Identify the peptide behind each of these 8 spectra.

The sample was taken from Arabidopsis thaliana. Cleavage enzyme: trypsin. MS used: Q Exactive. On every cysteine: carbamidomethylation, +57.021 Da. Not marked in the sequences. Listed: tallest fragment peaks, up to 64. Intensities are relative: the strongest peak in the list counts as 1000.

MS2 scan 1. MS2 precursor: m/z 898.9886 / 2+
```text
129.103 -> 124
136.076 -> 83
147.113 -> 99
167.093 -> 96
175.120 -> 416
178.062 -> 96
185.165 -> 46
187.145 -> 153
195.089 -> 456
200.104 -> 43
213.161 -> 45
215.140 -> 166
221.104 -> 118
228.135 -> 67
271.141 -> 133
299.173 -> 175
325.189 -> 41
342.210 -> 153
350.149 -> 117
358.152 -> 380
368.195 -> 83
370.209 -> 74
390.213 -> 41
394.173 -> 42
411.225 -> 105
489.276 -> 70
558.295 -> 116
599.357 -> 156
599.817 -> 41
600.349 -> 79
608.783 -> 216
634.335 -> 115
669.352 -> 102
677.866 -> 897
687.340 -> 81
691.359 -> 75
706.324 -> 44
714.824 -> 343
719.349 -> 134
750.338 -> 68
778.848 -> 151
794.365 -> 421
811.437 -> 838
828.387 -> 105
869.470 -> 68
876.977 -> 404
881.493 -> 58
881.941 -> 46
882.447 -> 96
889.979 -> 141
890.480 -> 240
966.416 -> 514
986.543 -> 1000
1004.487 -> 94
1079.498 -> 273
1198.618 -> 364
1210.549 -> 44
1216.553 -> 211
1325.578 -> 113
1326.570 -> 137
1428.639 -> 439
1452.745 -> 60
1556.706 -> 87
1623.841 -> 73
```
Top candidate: TILDRPDGGAGLAGQTVR
ID confidence: 90%
Calculated mass: 1795.9541 Da | Bonds covered: 5 of 17
Interpreted peaks: 175.12 = y1, 187.15 = a2, 215.14 = b2, 299.17 = internal-GAGL, 370.21 = internal-LAGQ, 599.36 = b5, 599.82 = y13^2, 669.35 = y14-17^2, 677.87 = y14^2, 811.44 = b7, 889.98 = precursor-18^2, 890.48 = precursor-17^2, 986.54 = y11, 1198.62 = y13

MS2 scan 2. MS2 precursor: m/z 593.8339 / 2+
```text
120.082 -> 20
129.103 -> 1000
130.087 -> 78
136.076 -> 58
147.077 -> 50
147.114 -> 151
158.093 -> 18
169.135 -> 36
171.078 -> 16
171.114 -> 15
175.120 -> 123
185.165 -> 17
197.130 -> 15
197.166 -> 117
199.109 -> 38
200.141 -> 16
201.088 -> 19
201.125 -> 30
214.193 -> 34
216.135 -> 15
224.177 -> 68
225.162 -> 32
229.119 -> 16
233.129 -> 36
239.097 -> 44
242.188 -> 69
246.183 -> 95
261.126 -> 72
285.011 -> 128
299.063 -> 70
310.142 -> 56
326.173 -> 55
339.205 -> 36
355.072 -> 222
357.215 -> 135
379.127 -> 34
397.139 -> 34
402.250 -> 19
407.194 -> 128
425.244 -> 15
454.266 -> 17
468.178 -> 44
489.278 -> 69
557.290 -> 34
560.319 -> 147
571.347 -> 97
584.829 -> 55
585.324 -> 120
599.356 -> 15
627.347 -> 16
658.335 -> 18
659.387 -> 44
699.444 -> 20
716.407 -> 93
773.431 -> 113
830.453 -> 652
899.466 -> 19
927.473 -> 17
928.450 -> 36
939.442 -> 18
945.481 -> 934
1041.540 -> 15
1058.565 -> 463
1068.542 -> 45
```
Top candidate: KLDGGGVASGGLR
ID confidence: 99%
Calculated mass: 1185.6466 Da | Bonds covered: 11 of 12
Interpreted peaks: 158.09 = y1-17, 171.11 = internal-VA, 175.12 = y1, 201.13 = internal-LD-28, 214.19 = a2, 224.18 = b2-18, 225.16 = b2-17, 229.12 = internal-LD, 242.19 = b2, 339.21 = b3-18, 357.22 = b3, 402.25 = y4, 489.28 = y5, 560.32 = y6, 584.83 = precursor-18^2, 585.32 = precursor-17^2, 599.36 = a7, 627.35 = b7, 659.39 = y7, 716.41 = y8, 773.43 = y9, 830.45 = y10, 899.47 = b11, 927.47 = y11-18, 928.45 = y11-17, 945.48 = y11, 1041.54 = y12-17, 1058.57 = y12

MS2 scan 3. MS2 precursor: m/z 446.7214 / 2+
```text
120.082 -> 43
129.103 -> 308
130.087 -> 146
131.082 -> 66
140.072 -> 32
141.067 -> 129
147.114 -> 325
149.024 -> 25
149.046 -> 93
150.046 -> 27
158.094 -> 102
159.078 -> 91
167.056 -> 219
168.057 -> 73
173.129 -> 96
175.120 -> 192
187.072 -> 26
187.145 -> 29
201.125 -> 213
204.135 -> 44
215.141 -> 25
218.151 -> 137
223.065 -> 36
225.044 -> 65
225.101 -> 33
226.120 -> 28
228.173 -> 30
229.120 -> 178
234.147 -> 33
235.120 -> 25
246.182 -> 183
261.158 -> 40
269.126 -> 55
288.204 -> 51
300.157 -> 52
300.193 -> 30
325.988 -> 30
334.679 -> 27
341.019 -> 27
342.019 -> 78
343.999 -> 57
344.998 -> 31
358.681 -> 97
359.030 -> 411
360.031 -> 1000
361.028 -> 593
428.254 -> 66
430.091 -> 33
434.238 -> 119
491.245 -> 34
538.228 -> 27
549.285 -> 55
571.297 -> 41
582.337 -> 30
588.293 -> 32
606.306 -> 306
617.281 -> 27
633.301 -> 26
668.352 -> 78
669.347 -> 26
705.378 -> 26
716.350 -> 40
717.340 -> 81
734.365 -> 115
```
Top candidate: GTQGTCIR
ID confidence: 99%
Calculated mass: 891.4233 Da | Bonds covered: 5 of 7
Interpreted peaks: 131.08 = a2, 141.07 = b2-18, 158.09 = y1-17, 159.08 = b2, 175.12 = y1, 269.13 = b3-18, 288.20 = y2, 358.68 = y6-18^2, 549.29 = y4, 588.29 = y5-18, 606.31 = y5, 716.35 = y6-18, 717.34 = y6-17, 734.37 = y6

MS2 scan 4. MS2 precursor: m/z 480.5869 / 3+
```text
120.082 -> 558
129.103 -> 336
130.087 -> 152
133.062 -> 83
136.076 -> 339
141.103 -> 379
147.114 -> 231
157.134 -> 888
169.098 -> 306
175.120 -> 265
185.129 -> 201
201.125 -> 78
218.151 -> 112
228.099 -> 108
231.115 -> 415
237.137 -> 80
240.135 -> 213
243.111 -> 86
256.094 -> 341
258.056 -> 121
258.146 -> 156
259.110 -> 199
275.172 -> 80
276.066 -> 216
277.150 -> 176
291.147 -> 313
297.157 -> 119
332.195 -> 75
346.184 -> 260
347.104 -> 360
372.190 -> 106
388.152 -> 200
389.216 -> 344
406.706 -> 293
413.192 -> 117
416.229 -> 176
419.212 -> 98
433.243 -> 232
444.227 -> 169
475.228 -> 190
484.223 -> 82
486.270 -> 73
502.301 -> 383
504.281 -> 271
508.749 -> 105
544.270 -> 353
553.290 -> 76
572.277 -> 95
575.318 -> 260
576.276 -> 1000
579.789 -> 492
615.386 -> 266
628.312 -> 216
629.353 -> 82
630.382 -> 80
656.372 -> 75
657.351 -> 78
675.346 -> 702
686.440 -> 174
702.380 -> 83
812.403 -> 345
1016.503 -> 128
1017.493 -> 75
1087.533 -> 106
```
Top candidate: AIPAAGFHVTEGNR
ID confidence: 99%
Calculated mass: 1438.7317 Da | Bonds covered: 10 of 13
Interpreted peaks: 120.08 = imm F, 141.10 = internal-PA-28, 157.13 = a2, 169.10 = internal-PA, 175.12 = y1, 185.13 = b2, 201.13 = internal-VT, 237.14 = internal-HV, 240.14 = internal-PAA, 297.16 = internal-PAAG, 346.18 = y3, 406.71 = y7^2, 413.19 = internal-AGFH, 419.21 = y12^3, 444.23 = internal-PAAGF, 475.23 = y4, 508.75 = y9^2, 544.27 = y10^2, 576.28 = y5, 579.79 = y11^2, 628.31 = y12^2, 675.35 = y6, 812.40 = y7, 1016.50 = y9, 1087.53 = y10

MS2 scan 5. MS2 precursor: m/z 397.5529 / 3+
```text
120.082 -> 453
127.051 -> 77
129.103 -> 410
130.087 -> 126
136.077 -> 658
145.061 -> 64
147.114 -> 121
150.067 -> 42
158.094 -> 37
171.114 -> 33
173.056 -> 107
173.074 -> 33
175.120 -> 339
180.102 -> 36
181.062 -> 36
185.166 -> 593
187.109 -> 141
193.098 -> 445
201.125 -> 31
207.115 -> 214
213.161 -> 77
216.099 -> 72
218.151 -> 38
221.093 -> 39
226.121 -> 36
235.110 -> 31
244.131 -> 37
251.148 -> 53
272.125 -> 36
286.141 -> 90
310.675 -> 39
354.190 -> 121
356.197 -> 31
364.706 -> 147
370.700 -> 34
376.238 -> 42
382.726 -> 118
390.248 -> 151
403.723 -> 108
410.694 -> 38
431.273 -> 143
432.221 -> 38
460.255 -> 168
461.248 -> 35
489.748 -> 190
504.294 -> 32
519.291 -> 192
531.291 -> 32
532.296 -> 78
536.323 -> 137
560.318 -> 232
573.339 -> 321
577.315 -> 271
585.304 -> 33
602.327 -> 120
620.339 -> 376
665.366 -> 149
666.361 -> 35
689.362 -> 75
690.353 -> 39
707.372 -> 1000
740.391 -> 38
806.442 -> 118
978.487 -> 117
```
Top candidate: VIGDVSTESKR
ID confidence: 99%
Calculated mass: 1189.6303 Da | Bonds covered: 7 of 10
Interpreted peaks: 158.09 = y1-17, 175.12 = y1, 185.17 = a2, 213.16 = b2, 272.13 = internal-GDV, 286.14 = internal-IGD, 310.68 = y5^2, 354.19 = y6^2, 390.25 = y3, 403.72 = y7^2, 489.75 = y9^2, 519.29 = y4, 602.33 = y5-18, 620.34 = y5, 689.36 = y6-18, 707.37 = y6, 806.44 = y7, 978.49 = y9

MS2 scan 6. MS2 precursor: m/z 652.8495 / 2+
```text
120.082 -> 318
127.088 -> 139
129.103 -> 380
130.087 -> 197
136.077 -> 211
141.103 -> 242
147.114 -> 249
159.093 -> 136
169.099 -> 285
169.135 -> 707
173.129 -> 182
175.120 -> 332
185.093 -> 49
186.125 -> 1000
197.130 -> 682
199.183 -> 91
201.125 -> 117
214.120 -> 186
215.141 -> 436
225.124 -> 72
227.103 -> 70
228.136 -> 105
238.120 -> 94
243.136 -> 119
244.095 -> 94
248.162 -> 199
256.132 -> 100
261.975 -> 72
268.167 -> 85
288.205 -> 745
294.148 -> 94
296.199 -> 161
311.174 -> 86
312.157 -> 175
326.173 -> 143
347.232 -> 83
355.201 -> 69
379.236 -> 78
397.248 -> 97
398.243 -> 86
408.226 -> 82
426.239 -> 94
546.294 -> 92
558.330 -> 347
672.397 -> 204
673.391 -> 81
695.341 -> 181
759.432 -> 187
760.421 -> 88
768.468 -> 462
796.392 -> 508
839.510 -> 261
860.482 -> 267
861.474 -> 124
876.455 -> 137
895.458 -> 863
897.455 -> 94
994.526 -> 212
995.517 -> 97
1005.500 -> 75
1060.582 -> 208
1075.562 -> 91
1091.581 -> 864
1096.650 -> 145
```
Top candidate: NVPVVTYEDIR
ID confidence: 99%
Calculated mass: 1303.6772 Da | Bonds covered: 7 of 10
Interpreted peaks: 136.08 = imm Y, 175.12 = y1, 186.13 = a2, 214.12 = b2, 288.21 = y2, 294.15 = b3-17, 296.20 = internal-VPV, 311.17 = b3, 397.25 = internal-PVVT, 546.29 = y9^2, 695.34 = y5, 796.39 = y6, 895.46 = y7, 994.53 = y8, 1091.58 = y9

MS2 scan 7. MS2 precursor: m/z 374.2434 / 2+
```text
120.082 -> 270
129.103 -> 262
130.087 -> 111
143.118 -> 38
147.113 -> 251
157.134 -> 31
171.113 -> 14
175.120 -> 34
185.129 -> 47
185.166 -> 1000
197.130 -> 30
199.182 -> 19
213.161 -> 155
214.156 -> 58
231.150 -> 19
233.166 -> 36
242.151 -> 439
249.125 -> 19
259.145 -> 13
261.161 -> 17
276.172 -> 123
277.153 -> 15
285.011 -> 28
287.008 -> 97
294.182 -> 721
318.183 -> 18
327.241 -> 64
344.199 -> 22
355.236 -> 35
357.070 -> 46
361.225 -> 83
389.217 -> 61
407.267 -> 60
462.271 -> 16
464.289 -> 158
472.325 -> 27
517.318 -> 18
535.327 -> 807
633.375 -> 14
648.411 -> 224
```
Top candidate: VIAGIFK
ID confidence: 99%
Calculated mass: 746.4691 Da | Bonds covered: 6 of 6
Interpreted peaks: 120.08 = imm F, 129.10 = y1-18, 130.09 = y1-17, 143.12 = internal-GI-28, 147.11 = y1, 157.13 = internal-IA-28, 171.11 = internal-GI, 185.13 = internal-IA, 185.17 = a2, 213.16 = b2, 233.17 = internal-IF-28, 242.15 = internal-IAG, 261.16 = internal-IF, 276.17 = y2-18, 277.15 = y2-17, 294.18 = y2, 318.18 = internal-GIF, 355.24 = internal-IAGI, 389.22 = internal-AGIF, 407.27 = y3, 464.29 = y4, 535.33 = y5, 648.41 = y6

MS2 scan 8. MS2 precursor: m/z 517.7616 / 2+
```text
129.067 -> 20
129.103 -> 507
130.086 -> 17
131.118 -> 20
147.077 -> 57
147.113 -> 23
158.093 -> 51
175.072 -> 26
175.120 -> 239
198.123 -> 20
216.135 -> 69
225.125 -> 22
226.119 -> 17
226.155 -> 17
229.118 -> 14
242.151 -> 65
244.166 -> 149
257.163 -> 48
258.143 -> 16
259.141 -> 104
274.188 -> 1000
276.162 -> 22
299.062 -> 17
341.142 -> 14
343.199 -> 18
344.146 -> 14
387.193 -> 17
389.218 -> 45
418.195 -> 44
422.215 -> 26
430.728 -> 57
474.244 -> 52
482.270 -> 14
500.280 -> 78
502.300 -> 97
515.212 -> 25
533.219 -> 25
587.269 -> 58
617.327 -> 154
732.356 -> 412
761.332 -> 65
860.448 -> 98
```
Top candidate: SSKDDIDVR
ID confidence: 99%
Calculated mass: 1033.5040 Da | Bonds covered: 8 of 8
Interpreted peaks: 147.08 = a2, 158.09 = y1-17, 175.07 = b2, 175.12 = y1, 198.12 = internal-SK-18, 216.14 = internal-SK, 229.12 = internal-DI, 257.16 = y2-17, 274.19 = y2, 344.15 = internal-DDI, 389.22 = y3, 418.20 = b4, 422.22 = y7-17^2, 430.73 = y7^2, 474.24 = y8^2, 502.30 = y4, 515.21 = b5-18, 533.22 = b5, 617.33 = y5, 732.36 = y6, 761.33 = b7, 860.45 = y7